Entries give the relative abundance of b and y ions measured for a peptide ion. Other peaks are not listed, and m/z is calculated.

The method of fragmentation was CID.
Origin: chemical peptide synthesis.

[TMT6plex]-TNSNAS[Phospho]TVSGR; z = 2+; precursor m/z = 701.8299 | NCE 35
#1 232.14 6 [y2]
#2 319.17 28 [y3]
#3 331.22 10 [b1]
#4 343.65 5 [y6 2+]
#5 418.24 23 [y4]
#6 436.19 1 [y8 2+]
#7 445.26 15 [b2]
#8 519.29 100 [y5]
#9 532.29 9 [b3]
#10 536.72 6 [y10 2+]
#11 646.34 25 [b4]
#12 686.29 21 [y6]
#13 717.37 13 [b5]
#14 757.32 8 [y7]
#15 871.37 13 [y8]
#16 884.37 2 [b6]
#17 958.40 7 [y9]
#18 985.42 3 [b7]
#19 1072.44 3 [y10]
#20 1084.49 13 [b8]
#21 1228.54 10 [b10]

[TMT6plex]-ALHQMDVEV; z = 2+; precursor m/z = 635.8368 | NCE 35
#1 340.21 6 [b4 2+]
#2 405.73 4 [b5 2+]
#3 414.29 2 [b2]
#4 463.24 50 [b6 2+]
#5 512.78 45 [b7 2+]
#6 551.35 6 [b3]
#7 577.30 100 [b8 2+]
#8 592.26 1 [y5]
#9 679.41 4 [b4]
#10 720.32 1 [y6]
#11 810.45 4 [b5]
#12 925.48 3 [b6]
#13 1024.54 4 [b7]

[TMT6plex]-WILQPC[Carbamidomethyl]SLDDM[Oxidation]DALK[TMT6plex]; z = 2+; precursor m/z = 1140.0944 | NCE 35
#1 376.28 8 [y1]
#2 416.25 19 [b1]
#3 489.36 3 [y2]
#4 529.33 35 [b2]
#5 560.40 38 [y3]
#6 642.42 38 [b3]
#7 675.42 2 [y4]
#8 755.36 3 [y11 2+]
#9 770.48 100 [b4]
#10 822.46 15 [y5]
#11 867.53 1 [b5]
#12 875.93 11 [y13 2+]
#13 932.47 1 [y14 2+]
#14 937.49 14 [y6]
#15 1027.56 3 [b6]
#16 1052.51 10 [y7]
#17 1114.59 3 [b7]
#18 1165.60 1 [y8]
#19 1227.68 5 [b8]
#20 1252.63 2 [y9]
#21 1342.70 18 [b9]
#22 1457.73 16 [b10]
#23 1509.71 56 [y11]
#24 1604.77 1 [b11]
#25 1637.77 2 [y12]
#26 1719.79 10 [b12]
#27 1750.86 11 [y13]
#28 1790.83 2 [b13]
#29 1863.94 1 [y14]
#30 1903.91 5 [b14]

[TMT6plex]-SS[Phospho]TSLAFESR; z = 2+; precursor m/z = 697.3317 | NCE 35
#1 262.15 57 [y2]
#2 317.20 11 [b1]
#3 391.19 13 [y3]
#4 455.74 3 [y8 2+]
#5 484.20 12 [b2]
#6 538.26 30 [y4]
#7 539.23 7 [y9 2+]
#8 585.25 4 [b3]
#9 609.30 37 [y5]
#10 672.28 12 [b4]
#11 722.38 19 [y6]
#12 785.36 10 [b5]
#13 809.42 33 [y7]
#14 856.40 27 [b6]
#15 910.46 100 [y8]
#16 1003.47 13 [b7]
#17 1077.46 4 [y9]
#18 1132.51 45 [b8]
#19 1219.54 8 [b9]

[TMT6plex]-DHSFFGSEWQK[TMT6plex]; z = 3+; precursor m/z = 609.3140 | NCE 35
#1 252.67 2 [y2 2+]
#2 285.15 1 [b3 2+]
#3 345.20 4 [b1]
#4 345.71 14 [y3 2+]
#5 376.28 53 [y1]
#6 410.23 1 [y4 2+]
#7 432.22 10 [b5 2+]
#8 460.73 11 [b6 2+]
#9 482.26 5 [b2]
#10 504.33 71 [y2]
#11 555.79 10 [y7 2+]
#12 569.29 100 [b3]
#13 629.33 2 [y8 2+]
#14 661.80 64 [b9 2+]
#15 672.84 1 [y9 2+]
#16 690.41 42 [y3]
#17 716.36 12 [b4]
#18 725.83 26 [b10 2+]
#19 819.46 5 [y4]
#20 863.42 5 [b5]
#21 906.49 2 [y5]
#22 920.45 4 [b6]
#23 963.51 4 [y6]
#24 1007.48 2 [b7]
#25 1110.58 1 [y7]
#26 1136.52 9 [b8]
#27 1322.60 1 [b9]

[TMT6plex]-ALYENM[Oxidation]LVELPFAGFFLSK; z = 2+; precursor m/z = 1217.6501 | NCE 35
#1 414.29 6 [b2]
#2 494.30 11 [y4]
#3 577.35 11 [b3]
#4 698.39 17 [y6]
#5 706.40 17 [b4]
#6 769.42 11 [y7]
#7 820.44 11 [b5]
#8 967.48 11 [b6]
#9 1013.55 83 [y9]
#10 1080.56 22 [b7]
#11 1126.63 22 [y10]
#12 1179.63 39 [b8]
#13 1255.67 28 [y11]
#14 1308.67 39 [b9]
#15 1354.74 17 [y12]
#16 1421.75 100 [b10]
#17 1467.82 6 [y13]
#18 1665.88 11 [b12]
#19 1728.90 6 [y15]
#20 1736.91 6 [b13]

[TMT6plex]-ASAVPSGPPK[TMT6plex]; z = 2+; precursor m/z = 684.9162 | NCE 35
#1 301.21 4 [b1]
#2 376.28 5 [y1]
#3 388.24 6 [b2]
#4 406.25 2 [y6 2+]
#5 459.28 38 [b3]
#6 473.33 4 [y2]
#7 558.34 87 [b4]
#8 570.38 14 [y3]
#9 627.40 11 [y4]
#10 655.40 2 [b5]
#11 714.43 5 [y5]
#12 742.43 3 [b6]
#13 799.45 8 [b7]
#14 811.49 100 [y6]
#15 910.56 8 [y7]
#16 981.59 3 [y8]
#17 1068.63 5 [y9]

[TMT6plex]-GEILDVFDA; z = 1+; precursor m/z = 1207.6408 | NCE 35
#1 416.23 9 [b2]
#2 529.32 11 [b3]
#3 642.40 14 [b4]
#4 757.43 100 [b5]
#5 856.50 52 [b6]
#6 1003.57 34 [b7]
#7 1118.59 92 [b8]

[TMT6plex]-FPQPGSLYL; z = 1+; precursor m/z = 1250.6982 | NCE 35
#1 377.24 11 [b1]
#2 474.29 3 [b2]
#3 552.30 2 [y5]
#4 602.35 60 [b3]
#5 649.36 95 [y6]
#6 756.42 9 [b5]
#7 843.46 32 [b6]
#8 874.47 100 [y8]
#9 956.54 64 [b7]
#10 1119.60 70 [b8]

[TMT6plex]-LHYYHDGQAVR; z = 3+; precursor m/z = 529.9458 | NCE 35
#1 173.12 1 [y3 2+]
#2 175.12 17 [y1]
#3 240.66 3 [b2 2+]
#4 274.19 6 [y2]
#5 322.19 18 [b3 2+]
#6 323.17 1 [y6 2+]
#7 343.25 8 [b1]
#8 345.22 7 [y3]
#9 391.70 82 [y7 2+]
#10 403.72 15 [b4 2+]
#11 472.25 31 [b5 2+]
#12 473.28 32 [y4]
#13 480.31 60 [b2]
#14 529.77 1 [b6 2+]
#15 554.76 22 [y9 2+]
#16 558.28 10 [b7 2+]
#17 622.31 19 [b8 2+]
#18 623.29 8 [y10 2+]
#19 643.38 53 [b3]
#20 645.33 100 [y6]
#21 657.83 33 [b9 2+]
#22 707.36 22 [b10 2+]
#23 782.39 45 [y7]
#24 806.44 76 [b4]
#25 945.45 6 [y8]